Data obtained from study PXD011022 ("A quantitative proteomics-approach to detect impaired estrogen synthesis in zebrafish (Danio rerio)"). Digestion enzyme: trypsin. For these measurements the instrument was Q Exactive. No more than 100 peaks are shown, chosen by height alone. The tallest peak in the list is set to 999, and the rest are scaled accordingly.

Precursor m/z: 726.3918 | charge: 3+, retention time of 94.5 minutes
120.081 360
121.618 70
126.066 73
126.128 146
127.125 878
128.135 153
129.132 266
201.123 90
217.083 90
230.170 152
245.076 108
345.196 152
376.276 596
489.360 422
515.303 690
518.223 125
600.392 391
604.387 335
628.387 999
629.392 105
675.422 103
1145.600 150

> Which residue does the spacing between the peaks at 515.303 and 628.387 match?
A gap of 113.084 fits leucine or isoleucine (L/I), residue mass 113.084.

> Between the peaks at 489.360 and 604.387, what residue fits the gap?
That is a gap of 115.027, so it matches aspartate (D) (residue mass 115.027).

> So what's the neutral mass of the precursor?
2176.154 Da, the result of (m/z minus 1.00728) times 3.

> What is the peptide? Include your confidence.
(tmt)-DIGLPTGFDIDEADLK(tmt) (confidence 99%)

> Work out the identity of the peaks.
628.39 is b(4); 127.13 is tag reporter; 515.30 is b(3); 376.28 is y(1); 489.36 is y(2); 600.39 is a(4); 120.08 is F immonium; 604.39 is y(3); 129.13 is tag reporter; 128.14 is tag reporter; 345.20 is b(1); 230.17 is whole tag; 1145.60 is b(9); 126.13 is tag reporter; 518.22 is PTGFD internal; 245.08 is DE internal; 629.39 is b(4) isotope; 675.42 is y(4); 217.08 is DE-CO internal